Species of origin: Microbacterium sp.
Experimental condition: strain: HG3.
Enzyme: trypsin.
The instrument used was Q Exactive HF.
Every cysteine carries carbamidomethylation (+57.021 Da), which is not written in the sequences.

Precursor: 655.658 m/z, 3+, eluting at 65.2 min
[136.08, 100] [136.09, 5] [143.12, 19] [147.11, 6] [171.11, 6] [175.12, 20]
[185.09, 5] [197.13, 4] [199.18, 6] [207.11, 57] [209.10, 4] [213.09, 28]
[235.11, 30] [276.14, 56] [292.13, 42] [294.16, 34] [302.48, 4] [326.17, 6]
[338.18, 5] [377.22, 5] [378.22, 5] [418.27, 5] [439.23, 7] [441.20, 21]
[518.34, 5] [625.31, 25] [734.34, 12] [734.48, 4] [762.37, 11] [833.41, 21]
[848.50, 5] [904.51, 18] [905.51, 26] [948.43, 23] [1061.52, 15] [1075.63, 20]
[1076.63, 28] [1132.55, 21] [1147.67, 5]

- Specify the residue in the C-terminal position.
  R (arginine).

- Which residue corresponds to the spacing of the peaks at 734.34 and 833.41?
  Here the gap is 99.07, a match for valine (V) with its residue mass of 99.07.

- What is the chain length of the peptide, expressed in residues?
  Number of residues: 17.

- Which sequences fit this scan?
  1. GVHPDLDVALDAHWTYR | high

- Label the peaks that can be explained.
  175.12: y(1); 338.18: y(2); 439.23: y(3); 625.31: y(4); 762.37: y(5); 948.43: y(7); 1061.52: y(8); 294.16: b(3); 734.34: b(7); 833.41: b(8); 1132.55: b(11); 276.14: b(3)-H2O; 143.12: internal VA-CO; 171.11: internal VA; 185.09: internal PD-CO; 209.10: internal AH; 213.09: internal PD; 326.17: internal PDL; 441.20: internal PDLD; 136.08: immonium Y